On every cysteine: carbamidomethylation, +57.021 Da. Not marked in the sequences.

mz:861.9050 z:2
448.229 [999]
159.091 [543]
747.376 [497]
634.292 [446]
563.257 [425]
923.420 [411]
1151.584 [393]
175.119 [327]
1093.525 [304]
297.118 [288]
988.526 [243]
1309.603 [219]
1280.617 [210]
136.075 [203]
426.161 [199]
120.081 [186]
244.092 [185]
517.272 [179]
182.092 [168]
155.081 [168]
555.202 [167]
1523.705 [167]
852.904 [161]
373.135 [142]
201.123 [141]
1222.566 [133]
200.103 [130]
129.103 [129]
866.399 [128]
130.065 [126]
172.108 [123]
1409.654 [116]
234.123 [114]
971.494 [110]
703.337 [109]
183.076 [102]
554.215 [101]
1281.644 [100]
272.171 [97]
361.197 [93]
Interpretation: QANEEYQILAN[Deamidated]SWR
Certainty: confident, 99%
Lower-ranked matches: none
Error: -3.2 ppm
Explained intensity: 72%
Backbone bonds with an ion: 11 of 13
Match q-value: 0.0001
Organism: Mus musculus
Fragment assignments: 448.229 (y3), 159.091 (imm. W), 747.376 (y6), 634.292 (y5), 563.257 (y4), 1151.584 (y9), 175.119 (y1), 297.118 (b3-NH3), 988.526 (y8), 1280.617 (y10), 136.075 (imm. Y), 426.161 (b4-NH3), 244.092 (internal NE), 182.092 (b2-H2O), 555.202 (b5-NH3), 1523.705 (y12), 852.904 (precursor-H2O++), 373.135 (internal NEE), 200.103 (b2), 172.108 (a2), 1409.654 (y11), 971.494 (y8-NH3), 183.076 (b2-NH3), 554.215 (b5-H2O), 361.197 (y2)

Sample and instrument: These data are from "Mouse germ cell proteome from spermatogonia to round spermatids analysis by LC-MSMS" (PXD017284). Sample source (organism): Mus musculus. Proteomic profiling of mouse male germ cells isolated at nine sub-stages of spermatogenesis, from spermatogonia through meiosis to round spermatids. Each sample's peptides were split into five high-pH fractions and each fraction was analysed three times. Cleavage enzyme: trypsin. Spectra from Q Exactive HF, fragmentation method HCD.